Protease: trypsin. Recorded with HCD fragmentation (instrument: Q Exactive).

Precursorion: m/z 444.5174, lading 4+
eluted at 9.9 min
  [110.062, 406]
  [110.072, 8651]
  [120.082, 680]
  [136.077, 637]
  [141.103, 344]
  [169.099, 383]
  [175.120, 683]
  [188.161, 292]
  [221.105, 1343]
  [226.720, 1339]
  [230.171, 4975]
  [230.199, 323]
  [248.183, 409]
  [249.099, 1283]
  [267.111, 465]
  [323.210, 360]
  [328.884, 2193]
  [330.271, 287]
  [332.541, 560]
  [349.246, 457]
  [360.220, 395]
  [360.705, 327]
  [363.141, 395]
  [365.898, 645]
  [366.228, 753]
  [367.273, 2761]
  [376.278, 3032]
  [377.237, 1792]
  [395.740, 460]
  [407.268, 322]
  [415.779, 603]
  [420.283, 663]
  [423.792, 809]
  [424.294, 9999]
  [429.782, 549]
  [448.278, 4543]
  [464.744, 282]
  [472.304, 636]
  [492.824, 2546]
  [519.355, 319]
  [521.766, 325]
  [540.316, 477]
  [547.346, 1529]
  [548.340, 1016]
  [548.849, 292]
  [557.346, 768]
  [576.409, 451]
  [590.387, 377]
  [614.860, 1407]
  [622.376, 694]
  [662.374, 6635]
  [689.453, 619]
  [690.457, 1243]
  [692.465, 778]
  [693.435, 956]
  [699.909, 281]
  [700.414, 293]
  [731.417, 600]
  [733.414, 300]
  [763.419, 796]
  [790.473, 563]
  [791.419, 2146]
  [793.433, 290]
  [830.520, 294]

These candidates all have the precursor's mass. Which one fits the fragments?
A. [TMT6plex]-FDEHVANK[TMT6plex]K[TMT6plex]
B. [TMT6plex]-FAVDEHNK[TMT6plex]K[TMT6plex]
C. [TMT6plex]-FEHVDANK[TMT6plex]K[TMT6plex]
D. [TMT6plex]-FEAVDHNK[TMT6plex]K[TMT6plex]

B ([TMT6plex]-FAVDEHNK[TMT6plex]K[TMT6plex]). Matched fragment ions of the b and y series: 8 for A, 15 for B, 8 for C and 11 for D.

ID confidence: good, 90%
Explained peaks: 376.278 [y1]; 367.273 [y2++]; 424.294 [y3++]; 492.824 [y4++]; 328.884 [y4+++]; 557.346 [y5++]; 614.860 [y6++]; 699.909 [y8++]; 377.237 [b1]; 448.278 [b2]; 547.346 [b3]; 662.374 [b4]; 791.419 [b5]; 464.744 [b6++]; 521.766 [b7++]; 415.779 [y3-NH3++]; 548.340 [y5-H2O++]; 349.246 [a1]; 420.283 [a2]; 519.355 [a3]; 763.419 [a5]; 249.099 [int EH-H2O]; 267.111 [int EH]; 472.304 [int NK[TMT6plex]]; 110.072 [imm. H]; 120.082 [imm. F]; 230.171 [intact tag]; 548.849 [y5-H2O++ 13C]; 700.414 [y8++ 13C]